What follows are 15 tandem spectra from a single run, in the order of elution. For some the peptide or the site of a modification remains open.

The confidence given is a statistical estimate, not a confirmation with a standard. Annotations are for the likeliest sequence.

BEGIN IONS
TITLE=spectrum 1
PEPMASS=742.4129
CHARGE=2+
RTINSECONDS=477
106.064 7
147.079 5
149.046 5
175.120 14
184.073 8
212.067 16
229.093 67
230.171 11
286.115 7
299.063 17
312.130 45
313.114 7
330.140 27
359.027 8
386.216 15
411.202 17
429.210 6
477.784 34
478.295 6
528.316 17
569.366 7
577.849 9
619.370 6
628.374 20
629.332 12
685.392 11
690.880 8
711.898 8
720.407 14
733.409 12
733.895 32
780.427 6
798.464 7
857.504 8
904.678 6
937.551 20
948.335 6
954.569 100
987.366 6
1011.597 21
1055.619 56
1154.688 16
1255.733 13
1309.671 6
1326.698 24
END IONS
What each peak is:
- y7, 954.569
- b2, 229.093
- y8, 1055.619
- b3-18, 312.130
- y7^2, 477.784
- p-17^2, 733.895
- b3, 330.140
- y7-17, 937.551
- y10^2, 628.374
- y8^2, 528.316
- b4-18, 411.202
- y9, 1154.688
- b2-17, 212.067
- y3, 386.216
- y1, 175.120
- y10, 1255.733
- p-18^2, 733.409
- y11^2, 685.392
- intact tag, 230.171
- y9^2, 577.849
- internal K(+229.16)PN, 569.366
- b3-17, 313.114
- y10-18^2, 619.370
- b4, 429.210
Leading candidate: NNTVTPGGK(+229.16)PNR [confident, 99%]

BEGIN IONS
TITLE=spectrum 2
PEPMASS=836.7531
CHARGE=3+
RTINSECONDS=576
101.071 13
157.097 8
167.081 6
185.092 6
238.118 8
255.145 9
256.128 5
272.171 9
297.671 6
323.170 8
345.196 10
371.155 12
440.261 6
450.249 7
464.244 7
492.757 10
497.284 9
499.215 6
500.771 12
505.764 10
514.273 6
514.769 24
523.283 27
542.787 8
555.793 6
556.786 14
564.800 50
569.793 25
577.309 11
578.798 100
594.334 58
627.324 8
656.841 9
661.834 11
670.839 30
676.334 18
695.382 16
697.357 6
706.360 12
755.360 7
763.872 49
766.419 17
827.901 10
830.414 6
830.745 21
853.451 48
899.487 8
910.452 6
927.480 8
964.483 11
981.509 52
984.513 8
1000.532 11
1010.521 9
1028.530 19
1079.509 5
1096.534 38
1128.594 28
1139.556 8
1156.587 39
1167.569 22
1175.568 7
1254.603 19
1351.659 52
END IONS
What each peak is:
- b10^2, 578.798
- y6, 594.334
- y10, 981.509
- y14, 1351.659
- b14^2, 763.872
- y9, 853.451
- b10, 1156.587
- y11, 1096.534
- b12^2, 670.839
- a10, 1128.594
- b10-18^2, 569.793
- b9^2, 514.769
- y12, 1167.569
- p-17^3, 830.745
- b9, 1028.530
- y13, 1254.603
- y14^2, 676.334
- y8, 766.419
- y7, 695.382
- Imm-Q, 101.071
- b13^2, 706.360
- internal PSAN(+0.98), 371.155
- a9, 1000.532
- y10-17, 964.483
- y6-17, 577.309
- b12-18^2, 661.834
- b1, 345.196
- b9-18^2, 505.764
- b15^2, 827.901
- b9-18, 1010.521
- y5, 497.284
- y2-17, 255.145
- y2, 272.171
- internal PGPA, 323.170
- b8, 927.480
- b11^2, 627.324
- internal PSA-18, 238.118
- b10-17, 1139.556
- internal PS-28, 157.097
- a8, 899.487
- b14-17^2, 755.360
- b8^2, 464.244
- internal PS, 185.092
- internal PSAN(+0.98)Q, 499.215
- p-18^3, 830.414
- b8-17, 910.452
- internal PS-18, 167.081
- b13-18^2, 697.357
- y6^2, 297.671
- y4, 440.261
- y11-17, 1079.509
- internal PSA, 256.128
Leading candidate: (+229.16)-DRPSGGGATQPSAN(+0.98)QSATPGPAPR selected as M+1 [probable, 90%]

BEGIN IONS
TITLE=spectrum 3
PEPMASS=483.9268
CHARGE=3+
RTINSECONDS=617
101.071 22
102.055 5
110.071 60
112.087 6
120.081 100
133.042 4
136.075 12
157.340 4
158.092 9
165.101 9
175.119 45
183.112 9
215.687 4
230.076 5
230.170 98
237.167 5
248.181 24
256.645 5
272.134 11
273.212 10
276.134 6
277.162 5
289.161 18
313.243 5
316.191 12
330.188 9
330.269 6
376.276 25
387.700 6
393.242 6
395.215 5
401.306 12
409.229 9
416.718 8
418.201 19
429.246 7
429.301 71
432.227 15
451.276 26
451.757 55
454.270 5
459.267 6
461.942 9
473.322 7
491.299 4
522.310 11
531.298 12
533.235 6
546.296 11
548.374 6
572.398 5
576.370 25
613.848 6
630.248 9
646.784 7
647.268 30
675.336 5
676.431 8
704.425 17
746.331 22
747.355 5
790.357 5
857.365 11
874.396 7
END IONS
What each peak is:
- Imm-F, 120.081
- intact tag, 230.170
- b2, 429.301
- y1, 175.119
- y5, 647.268
- b3, 576.370
- y6, 746.331
- Imm-Q, 101.071
- y3, 418.201
- y2, 289.161
- b4, 704.425
- a2, 401.306
- y2-17, 272.134
- y7-17, 857.365
- y1-17, 158.092
- y5-17, 630.248
- a4, 676.431
- y7, 874.396
- Imm-R-17, 112.087
- a1, 330.269
- y4, 533.235
- b5-18^2, 393.242
- a3, 548.374
- internal FQ, 276.134
- b6^2, 459.267
- Imm-E, 102.055
- internal ND, 230.076
Leading candidate: K(+229.16)AFQVNDENR [probable, 90%] or (+229.16)-KAFQVNDENR [unlikely, 5%]
Positional isomers that this scan does not fully resolve.

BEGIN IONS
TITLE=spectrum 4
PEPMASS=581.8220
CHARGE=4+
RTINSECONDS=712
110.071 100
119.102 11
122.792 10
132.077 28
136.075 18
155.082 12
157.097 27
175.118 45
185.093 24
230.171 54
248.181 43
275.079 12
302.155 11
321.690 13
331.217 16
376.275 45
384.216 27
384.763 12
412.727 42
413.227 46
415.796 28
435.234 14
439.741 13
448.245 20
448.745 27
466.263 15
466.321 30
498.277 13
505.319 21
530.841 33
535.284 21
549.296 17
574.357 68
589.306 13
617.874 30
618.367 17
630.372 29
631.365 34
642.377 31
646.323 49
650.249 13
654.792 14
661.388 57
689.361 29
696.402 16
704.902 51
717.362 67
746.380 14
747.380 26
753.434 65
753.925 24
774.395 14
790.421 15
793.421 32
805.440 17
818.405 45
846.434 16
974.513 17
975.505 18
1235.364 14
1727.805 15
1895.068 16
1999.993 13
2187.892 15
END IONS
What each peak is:
- y6^2, 574.357
- b5, 717.362
- y10^2, 753.434
- y8^2, 661.388
- intact tag, 230.171
- y9^2, 704.902
- b4, 646.323
- b6, 818.405
- y1, 376.275
- y5^2, 530.841
- y7^2, 617.874
- y4^2, 466.321
- y3^2, 415.796
- b1, 331.217
- b3, 589.306
Leading candidate: (+229.16)-TEEGATPSSSSETPK(+229.16)K(+229.16) selected as M+1 [confident, 99%]

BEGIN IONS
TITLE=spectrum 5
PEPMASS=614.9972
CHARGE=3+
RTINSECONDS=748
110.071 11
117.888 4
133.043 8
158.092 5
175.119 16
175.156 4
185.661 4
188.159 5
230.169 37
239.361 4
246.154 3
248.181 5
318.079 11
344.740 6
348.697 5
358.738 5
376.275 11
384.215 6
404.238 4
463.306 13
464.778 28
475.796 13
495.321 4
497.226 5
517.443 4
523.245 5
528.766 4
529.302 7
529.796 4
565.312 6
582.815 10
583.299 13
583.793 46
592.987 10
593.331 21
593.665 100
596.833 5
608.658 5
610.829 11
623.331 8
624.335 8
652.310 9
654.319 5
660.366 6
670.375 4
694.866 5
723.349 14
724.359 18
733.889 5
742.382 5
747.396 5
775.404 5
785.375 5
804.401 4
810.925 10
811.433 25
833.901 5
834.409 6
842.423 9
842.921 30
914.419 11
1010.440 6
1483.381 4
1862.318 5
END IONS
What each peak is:
- intact tag, 230.169
- b4^2, 464.778
- y1, 175.119
- y8, 914.419
- b6^2, 610.829
- b5^2, 529.302
- b7^2, 660.366
- y7, 785.375
- b2^2, 358.738
- p-18^3, 608.658
- y11^2, 742.382
- y5, 523.245
- y1-17, 158.092
- b9^2, 747.396
Leading candidate: (+229.16)-EK(+229.16)PDEYVSSSSR selected as M+1 [probable, 90%]

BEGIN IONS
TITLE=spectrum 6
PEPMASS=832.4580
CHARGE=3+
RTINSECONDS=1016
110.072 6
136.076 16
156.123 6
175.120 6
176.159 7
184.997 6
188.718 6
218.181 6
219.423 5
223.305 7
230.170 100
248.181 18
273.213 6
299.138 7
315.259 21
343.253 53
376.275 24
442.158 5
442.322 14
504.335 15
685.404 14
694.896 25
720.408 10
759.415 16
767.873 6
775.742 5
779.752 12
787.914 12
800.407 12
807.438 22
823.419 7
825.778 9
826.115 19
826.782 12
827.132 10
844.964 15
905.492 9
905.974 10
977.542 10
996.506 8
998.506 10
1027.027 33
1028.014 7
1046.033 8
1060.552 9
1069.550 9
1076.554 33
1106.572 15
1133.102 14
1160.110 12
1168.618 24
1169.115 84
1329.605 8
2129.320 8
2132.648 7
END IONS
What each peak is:
- intact tag, 230.170
- b1, 343.253
- y17^2, 1076.554
- y16^2, 1027.027
- b10^2, 694.896
- y1, 376.275
- y5, 807.438
- a1, 315.259
- p-18^3, 826.115
- b11^2, 759.415
- y2, 504.335
- y8, 1106.572
- b2, 442.322
- b5, 685.404
- b12^2, 787.914
- y4, 720.408
- y7, 977.542
- y15^2, 998.506
- y13^2, 905.492
Leading candidate: (+229.16)-IVGGEGSSK(+229.16)DEGISSEQK(+229.16) selected as M+1 [confident, 99%]

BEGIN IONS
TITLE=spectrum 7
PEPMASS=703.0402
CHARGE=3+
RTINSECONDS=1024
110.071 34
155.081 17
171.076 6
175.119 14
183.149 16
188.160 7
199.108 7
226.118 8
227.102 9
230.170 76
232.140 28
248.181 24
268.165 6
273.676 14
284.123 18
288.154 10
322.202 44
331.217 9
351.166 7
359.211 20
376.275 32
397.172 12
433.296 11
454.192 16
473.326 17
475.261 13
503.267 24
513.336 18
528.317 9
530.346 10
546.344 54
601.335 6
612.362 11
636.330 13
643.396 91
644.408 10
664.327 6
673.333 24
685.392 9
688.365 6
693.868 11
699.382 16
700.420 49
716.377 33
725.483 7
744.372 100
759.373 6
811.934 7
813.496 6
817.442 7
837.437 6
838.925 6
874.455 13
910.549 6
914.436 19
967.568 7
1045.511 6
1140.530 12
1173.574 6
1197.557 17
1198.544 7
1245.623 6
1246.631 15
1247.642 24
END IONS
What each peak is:
- b6, 744.372
- y4, 643.396
- intact tag, 230.170
- y3, 546.344
- y5, 700.420
- y4^2, 322.202
- a6, 716.377
- y1, 376.275
- b5, 673.333
- b3, 503.267
- b8, 914.436
- internal GPE, 284.123
- b11, 1197.557
- internal GP, 155.081
- internal P(+15.99)GPEG, 454.192
- y3^2, 273.676
- internal P(+15.99)GPE, 397.172
- b10, 1140.530
- y2, 433.296
- internal PE, 227.102
- internal PE-28, 199.108
- y8, 967.568
- internal P(+15.99)G, 171.076
- y6, 813.496
- y7, 910.549
- internal GPL, 268.165
Leading candidate: (+229.16)-DGTP(+15.99)GAP(+15.99)GPEGPLGPP(+15.99)GK(+229.16) [likely, 75%] or another sequence or form [unlikely, 25%]

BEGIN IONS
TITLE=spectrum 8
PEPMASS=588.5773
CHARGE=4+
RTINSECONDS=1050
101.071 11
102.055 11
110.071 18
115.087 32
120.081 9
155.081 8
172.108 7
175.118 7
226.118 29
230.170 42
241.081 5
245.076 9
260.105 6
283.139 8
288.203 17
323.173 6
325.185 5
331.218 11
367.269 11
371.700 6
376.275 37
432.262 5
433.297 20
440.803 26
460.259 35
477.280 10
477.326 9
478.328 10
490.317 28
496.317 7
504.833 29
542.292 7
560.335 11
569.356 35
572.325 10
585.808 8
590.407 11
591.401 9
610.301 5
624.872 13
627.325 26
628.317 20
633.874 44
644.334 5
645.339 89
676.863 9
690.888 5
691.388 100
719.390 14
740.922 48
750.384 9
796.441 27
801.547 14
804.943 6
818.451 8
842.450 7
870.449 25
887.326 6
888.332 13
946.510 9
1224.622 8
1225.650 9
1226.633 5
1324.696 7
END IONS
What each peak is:
- y7^2, 691.388
- b4, 645.339
- y8^2, 740.922
- y6^2, 633.874
- intact tag, 230.170
- y1, 376.275
- y5^2, 569.356
- b2, 460.259
- y4^2, 504.833
- internal PQ, 226.118
- y9-17^2, 796.441
- y3^2, 440.803
- b4-18, 627.325
- b6, 870.449
- b4-17, 628.317
- y6-18^2, 624.872
- Imm-E, 102.055
- Imm-Q, 101.071
- b1, 331.218
- y2^2, 367.269
- internal DE, 245.076
- Imm-F, 120.081
- internal QGP, 283.139
- internal GP, 155.081
- a6, 842.450
- y4-17^2, 496.317
- internal PQV, 325.185
- a2, 432.262
Leading candidate: (+229.16)-TEQGPQVDEEQFK(+229.16)K(+229.16) selected as M+1 [confident, 99%]

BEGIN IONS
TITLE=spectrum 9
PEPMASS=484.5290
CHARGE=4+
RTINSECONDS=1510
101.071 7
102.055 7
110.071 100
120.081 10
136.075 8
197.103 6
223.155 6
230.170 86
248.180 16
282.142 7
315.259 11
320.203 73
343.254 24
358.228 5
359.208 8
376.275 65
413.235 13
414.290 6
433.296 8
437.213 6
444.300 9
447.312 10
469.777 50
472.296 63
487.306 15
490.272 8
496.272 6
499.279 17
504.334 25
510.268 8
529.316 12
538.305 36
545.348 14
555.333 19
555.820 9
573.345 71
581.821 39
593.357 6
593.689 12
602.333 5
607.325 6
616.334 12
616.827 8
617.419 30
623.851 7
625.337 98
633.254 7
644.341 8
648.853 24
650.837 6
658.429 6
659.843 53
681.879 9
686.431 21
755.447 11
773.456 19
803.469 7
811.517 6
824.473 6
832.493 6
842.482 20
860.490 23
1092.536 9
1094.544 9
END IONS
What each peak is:
- Imm-H, 110.071
- y9^2, 625.337
- intact tag, 230.170
- b3, 573.345
- y1, 376.275
- b2, 472.296
- b10^2, 659.843
- y6^2, 469.777
- y8^2, 581.821
- y7^2, 538.305
- y3, 617.419
- y2, 504.334
- b1, 343.254
- b6, 860.490
- b4, 686.431
- b6-18, 842.482
- b3-18, 555.333
- b5, 773.456
- b7^2, 499.279
- y2-17, 487.306
- a3, 545.348
- y5^2, 413.235
- y9-18^2, 616.334
- b5-18, 755.447
- a1, 315.259
- y10^2, 681.879
- b8^2, 555.820
- a2, 444.300
- y7^3, 359.208
- y9-17^2, 616.827
- b7-18^2, 490.272
- Imm-Q, 101.071
- Imm-E, 102.055
- a4, 658.429
- a6, 832.493
- b10-18^2, 650.837
Leading candidate: (+229.16)-IETLSSHIADIQK(+229.16) with a sodium ion in place of a proton (+21.982 Da) (unlocalised) [probable, 90%]

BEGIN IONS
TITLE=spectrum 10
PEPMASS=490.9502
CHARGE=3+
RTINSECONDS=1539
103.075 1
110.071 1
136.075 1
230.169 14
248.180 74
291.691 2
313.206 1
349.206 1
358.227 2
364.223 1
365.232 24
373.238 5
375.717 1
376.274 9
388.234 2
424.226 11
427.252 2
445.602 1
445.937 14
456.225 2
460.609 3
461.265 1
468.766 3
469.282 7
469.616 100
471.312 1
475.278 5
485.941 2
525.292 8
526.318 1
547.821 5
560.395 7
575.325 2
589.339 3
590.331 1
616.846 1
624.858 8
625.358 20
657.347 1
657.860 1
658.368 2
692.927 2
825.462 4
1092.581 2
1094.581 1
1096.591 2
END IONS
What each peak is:
- p-64^3, 469.616
- intact tag, 230.169
- y1, 376.274
- y3, 560.395
- y8^2, 547.821
- b2-64, 427.252
- b3-64, 526.318
- y5-18^2, 375.717
- y4^2, 349.206
Leading candidate: (+229.16)-M(+15.99)NVLADALK(+229.16) with a sodium ion in place of a proton (+21.982 Da); the site is not settled [unlikely, 35%] or another sequence or form [likely, 65%]

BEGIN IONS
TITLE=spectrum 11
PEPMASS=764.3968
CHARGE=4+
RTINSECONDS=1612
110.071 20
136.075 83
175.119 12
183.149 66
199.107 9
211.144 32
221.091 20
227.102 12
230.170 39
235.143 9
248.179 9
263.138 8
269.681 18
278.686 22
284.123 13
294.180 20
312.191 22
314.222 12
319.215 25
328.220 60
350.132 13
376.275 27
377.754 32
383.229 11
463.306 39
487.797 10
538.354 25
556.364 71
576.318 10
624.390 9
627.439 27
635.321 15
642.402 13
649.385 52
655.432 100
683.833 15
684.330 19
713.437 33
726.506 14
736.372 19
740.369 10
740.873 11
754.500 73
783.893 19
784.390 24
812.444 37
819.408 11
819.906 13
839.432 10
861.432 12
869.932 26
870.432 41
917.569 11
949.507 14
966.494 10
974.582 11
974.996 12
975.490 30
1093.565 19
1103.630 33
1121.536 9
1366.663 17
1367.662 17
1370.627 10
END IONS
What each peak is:
- Imm-Y, 136.075
- intact tag, 230.170
- b5, 713.437
- Imm-H, 110.071
- b4, 642.402
- y1, 175.119
- y20^2, 1121.536
- b4-18, 624.390
Leading candidate: (+229.16)-TPLTAVPEGADDETSIHQVEYVVTPR selected as M+1 [possible, 45%] or another sequence or form [possible, 55%]

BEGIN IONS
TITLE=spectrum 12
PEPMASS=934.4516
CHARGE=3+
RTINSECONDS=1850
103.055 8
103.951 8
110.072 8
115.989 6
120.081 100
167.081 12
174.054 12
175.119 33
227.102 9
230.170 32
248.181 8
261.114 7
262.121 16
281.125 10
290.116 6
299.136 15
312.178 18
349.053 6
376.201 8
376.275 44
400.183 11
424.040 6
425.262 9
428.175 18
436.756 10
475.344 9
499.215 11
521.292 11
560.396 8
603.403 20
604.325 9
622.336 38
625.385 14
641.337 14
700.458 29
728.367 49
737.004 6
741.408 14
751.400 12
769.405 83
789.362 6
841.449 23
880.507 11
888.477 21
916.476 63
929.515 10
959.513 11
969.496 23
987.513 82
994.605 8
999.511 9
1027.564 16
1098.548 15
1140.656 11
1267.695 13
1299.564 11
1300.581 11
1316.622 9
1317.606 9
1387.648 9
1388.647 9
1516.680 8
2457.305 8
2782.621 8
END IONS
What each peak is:
- Imm-F, 120.081
- b5, 769.405
- b7, 987.513
- b6, 916.476
- y6, 728.367
- b4, 622.336
- y1, 175.119
- intact tag, 230.170
- y7, 841.449
- a6, 888.477
- y2, 312.178
- internal PSNE, 428.175
- y9, 1098.548
- internal PSN, 299.136
- y5, 641.337
- a5, 741.408
- b5-18, 751.400
- b3, 521.292
- a7, 959.513
- internal PSNEA, 499.215
- internal PSN-18, 281.125
- y3, 425.262
- b4-18, 604.325
- y10, 1316.622
- y11 M+1, 1388.647
- y11, 1387.648
- Imm-H, 110.072
Leading candidate: (+229.16)-GSFTFFAPSNEAW(+31.99)EQLSSEIHR [probable, 90%]

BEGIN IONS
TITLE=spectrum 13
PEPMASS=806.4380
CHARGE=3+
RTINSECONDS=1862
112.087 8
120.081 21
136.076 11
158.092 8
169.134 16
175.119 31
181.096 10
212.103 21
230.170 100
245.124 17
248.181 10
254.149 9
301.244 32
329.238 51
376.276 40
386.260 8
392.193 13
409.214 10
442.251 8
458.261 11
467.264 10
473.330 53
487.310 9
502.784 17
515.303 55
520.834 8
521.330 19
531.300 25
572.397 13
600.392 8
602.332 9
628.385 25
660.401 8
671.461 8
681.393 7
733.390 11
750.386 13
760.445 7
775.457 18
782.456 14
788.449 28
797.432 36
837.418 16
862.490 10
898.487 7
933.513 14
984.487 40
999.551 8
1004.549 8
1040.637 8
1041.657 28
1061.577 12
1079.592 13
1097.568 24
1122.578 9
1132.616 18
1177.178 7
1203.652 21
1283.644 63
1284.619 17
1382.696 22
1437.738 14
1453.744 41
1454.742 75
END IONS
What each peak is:
- intact tag, 230.170
- y13, 1283.644
- y10, 984.487
- y1, 175.119
- y11, 1097.568
- y14, 1382.696
- Imm-F, 120.081
- y2-17, 245.124
- y9, 837.418
- b15^2, 933.513
- y3-17, 392.193
- y8, 750.386
- y3, 409.214
- y1-17, 158.092
- b17^2, 1004.549
- Imm-R-17, 112.087
Leading candidate: (+229.16)-TSASTK(+229.16)VGEIFSAAGAAFSR selected as M+1 [probable, 90%]

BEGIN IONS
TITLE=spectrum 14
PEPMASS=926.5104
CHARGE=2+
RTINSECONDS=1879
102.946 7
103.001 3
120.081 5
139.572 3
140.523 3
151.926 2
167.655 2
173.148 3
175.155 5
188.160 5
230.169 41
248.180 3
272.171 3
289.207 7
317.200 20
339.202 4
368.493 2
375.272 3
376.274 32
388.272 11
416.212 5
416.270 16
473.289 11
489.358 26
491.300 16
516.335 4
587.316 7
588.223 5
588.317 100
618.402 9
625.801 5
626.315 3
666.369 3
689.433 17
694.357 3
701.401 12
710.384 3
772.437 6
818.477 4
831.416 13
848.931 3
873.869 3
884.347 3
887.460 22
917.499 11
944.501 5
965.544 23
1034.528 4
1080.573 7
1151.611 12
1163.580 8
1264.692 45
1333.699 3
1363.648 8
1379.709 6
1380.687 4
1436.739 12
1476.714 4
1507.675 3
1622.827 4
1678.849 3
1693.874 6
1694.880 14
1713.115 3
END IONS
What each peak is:
- b4, 588.317
- y9, 1264.692
- intact tag, 230.169
- y1, 376.274
- y2, 489.358
- y6, 965.544
- b7, 887.460
- b1, 317.200
- y4, 689.433
- b2, 416.270
- b5, 701.401
- y8, 1151.611
- y11, 1436.739
- p-18^2, 917.499
- b3, 473.289
- a2, 388.272
- y3, 618.402
- b9, 1163.580
- b11, 1363.648
- y7, 1080.573
- a1, 289.207
- y10, 1379.709
- b6, 772.437
- Imm-F, 120.081
- b8, 1034.528
- y5, 818.477
Leading candidate: (+229.16)-SVGN(+0.98)LADFEAELK(+229.16) [confident, 99%]

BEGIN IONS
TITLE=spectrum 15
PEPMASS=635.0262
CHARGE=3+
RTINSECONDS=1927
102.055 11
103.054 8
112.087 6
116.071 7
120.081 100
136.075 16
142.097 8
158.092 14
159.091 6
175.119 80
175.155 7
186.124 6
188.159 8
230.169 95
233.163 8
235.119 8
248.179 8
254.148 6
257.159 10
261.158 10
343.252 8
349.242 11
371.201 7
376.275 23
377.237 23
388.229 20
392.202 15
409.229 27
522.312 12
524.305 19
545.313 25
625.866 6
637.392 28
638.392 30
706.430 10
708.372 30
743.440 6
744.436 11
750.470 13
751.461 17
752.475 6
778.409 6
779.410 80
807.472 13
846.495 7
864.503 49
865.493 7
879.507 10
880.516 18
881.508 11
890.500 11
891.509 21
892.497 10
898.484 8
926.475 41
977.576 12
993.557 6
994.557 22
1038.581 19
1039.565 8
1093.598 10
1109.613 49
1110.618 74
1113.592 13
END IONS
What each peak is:
- Imm-F, 120.081
- intact tag, 230.169
- y1, 175.119
- b5, 779.410
- y8, 864.503
- b6, 926.475
- b4, 708.372
- y3, 409.229
- b3, 545.313
- Imm-Y, 136.075
- y3-17, 392.202
- y1-17, 158.092
- y7, 807.472
- y4, 522.312
- y9, 977.576
- internal FL, 261.158
- y6, 706.430
- internal FL-28, 233.163
- b1, 343.252
- a6, 898.484
- b7, 1039.565
- internal PH, 235.119
- y8-18, 846.495
- Imm-R-17, 112.087
Leading candidate: (+229.16)-ISDYAFLGTALLPHR [confident, 99%]

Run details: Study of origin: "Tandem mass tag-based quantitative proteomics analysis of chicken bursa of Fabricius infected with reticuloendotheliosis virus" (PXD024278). Species sampled: Gallus gallus. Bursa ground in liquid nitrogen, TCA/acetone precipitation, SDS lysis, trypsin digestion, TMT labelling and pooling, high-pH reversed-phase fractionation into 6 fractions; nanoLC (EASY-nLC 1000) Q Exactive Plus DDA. Sample details: strain: specific-pathogen-free chicken; material: bursa of Fabricius; fraction: 5. Protein cleavage by trypsin. Acquired on Q Exactive Plus with HCD.